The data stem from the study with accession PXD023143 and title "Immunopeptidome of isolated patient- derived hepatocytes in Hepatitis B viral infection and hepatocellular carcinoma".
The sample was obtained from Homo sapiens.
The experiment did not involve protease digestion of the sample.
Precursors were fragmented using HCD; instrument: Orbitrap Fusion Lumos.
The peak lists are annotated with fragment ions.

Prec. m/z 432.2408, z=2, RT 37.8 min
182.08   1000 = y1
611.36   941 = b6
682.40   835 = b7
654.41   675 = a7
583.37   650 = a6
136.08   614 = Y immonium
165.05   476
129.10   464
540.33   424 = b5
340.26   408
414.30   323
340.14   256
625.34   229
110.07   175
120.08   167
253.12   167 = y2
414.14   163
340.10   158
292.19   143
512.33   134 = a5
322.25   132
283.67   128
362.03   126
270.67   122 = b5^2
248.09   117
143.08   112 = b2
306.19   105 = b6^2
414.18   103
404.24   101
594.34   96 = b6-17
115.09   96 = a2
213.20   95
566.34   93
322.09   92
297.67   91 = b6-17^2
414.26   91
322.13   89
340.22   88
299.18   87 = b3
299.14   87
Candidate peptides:
1. AARLQAAY	0.98
Formula: C38H62N12O11; Share of listed intensity explained: 59%; Cleavages seen: 5 of 7; Protein's organism: Homo sapiens; Measured neutral mass: 862.467 Da